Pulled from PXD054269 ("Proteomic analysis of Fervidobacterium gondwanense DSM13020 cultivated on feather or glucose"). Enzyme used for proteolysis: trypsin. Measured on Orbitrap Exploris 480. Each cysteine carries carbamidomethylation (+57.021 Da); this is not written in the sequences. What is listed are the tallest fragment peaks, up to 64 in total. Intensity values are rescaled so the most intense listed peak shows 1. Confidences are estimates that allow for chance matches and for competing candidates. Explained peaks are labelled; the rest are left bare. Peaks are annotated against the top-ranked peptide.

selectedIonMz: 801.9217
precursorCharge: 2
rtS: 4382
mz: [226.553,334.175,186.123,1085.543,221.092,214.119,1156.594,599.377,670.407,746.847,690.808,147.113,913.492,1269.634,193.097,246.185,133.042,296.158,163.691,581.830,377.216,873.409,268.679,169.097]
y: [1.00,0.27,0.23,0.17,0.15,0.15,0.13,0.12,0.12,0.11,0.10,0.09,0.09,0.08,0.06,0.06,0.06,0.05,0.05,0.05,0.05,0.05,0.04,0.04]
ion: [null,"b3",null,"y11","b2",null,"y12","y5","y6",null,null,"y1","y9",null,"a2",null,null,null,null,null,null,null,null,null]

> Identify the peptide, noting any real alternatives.
#1 GYILAGDGADAPELIK (99%)

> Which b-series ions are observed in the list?
b2 and b3.

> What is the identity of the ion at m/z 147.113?
The ion y1 accounts for m/z 147.113: the last residue (K), charge 1+.

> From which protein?
Amino acid/amide ABC transporter substrate-binding protein, HAAT family (SAMN02745226_01630, A0A1M7T6Y7), residues 237 to 252.